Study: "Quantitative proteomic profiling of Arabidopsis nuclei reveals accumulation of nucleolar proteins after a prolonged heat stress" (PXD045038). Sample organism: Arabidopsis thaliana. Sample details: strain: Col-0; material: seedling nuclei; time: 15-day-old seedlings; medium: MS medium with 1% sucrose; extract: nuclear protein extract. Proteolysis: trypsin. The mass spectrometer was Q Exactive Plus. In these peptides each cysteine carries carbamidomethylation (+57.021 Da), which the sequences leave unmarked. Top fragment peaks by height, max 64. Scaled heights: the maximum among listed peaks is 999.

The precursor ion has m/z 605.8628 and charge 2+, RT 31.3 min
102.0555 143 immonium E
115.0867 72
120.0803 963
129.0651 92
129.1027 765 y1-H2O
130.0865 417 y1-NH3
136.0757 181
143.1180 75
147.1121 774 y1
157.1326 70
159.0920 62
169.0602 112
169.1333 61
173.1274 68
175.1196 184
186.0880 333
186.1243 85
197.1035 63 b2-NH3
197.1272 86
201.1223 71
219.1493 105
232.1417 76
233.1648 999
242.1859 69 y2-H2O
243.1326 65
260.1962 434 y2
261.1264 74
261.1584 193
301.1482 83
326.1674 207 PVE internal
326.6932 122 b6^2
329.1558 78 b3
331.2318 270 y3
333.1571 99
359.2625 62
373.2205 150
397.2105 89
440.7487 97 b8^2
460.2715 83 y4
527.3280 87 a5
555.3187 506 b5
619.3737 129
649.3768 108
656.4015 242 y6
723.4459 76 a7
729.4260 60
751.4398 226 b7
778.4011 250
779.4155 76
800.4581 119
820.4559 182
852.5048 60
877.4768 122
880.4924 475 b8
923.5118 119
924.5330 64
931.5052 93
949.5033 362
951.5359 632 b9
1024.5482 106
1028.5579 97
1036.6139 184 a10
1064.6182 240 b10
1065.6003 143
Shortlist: {"GRDIIPVEALK": "firm, 99%"}
Mods: none
Theoretical neutral mass: 1209.7081 Da
Error: +2.4 ppm
Organism: Arabidopsis thaliana
Stretches of unproven order: G1-D3